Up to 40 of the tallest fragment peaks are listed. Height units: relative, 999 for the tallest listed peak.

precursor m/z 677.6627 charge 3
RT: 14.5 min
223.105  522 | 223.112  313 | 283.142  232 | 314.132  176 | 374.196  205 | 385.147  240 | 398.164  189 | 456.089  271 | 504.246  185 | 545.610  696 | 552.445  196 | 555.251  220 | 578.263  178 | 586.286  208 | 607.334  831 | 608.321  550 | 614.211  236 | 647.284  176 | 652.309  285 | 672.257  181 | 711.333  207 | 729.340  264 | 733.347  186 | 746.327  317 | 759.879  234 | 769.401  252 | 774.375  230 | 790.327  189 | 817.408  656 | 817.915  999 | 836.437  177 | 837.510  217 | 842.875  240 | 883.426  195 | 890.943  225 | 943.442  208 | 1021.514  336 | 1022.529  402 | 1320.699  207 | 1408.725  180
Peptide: SYFPESWLWEVHHVSK
Confidence: 90%
Runners-up: none found
Molecular formula: C98H131N23O25
Calculated mass: 2029.9686 Da
Intensity explained: 38%
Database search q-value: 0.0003
Precursor neutral mass: 2029.966 Da
Peaks accounted for: 607.334 = y5, 1021.514 = y8, 1320.699 = y10, 817.408 = y13++, 890.943 = y14++, 398.164 = b3, 759.879 = y12-H2O++, 223.105 = a2, 314.132 = PES internal, 374.196 = VHH internal, 817.915 = y13++ isotope

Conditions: Proteins were proteolysed with trypsin.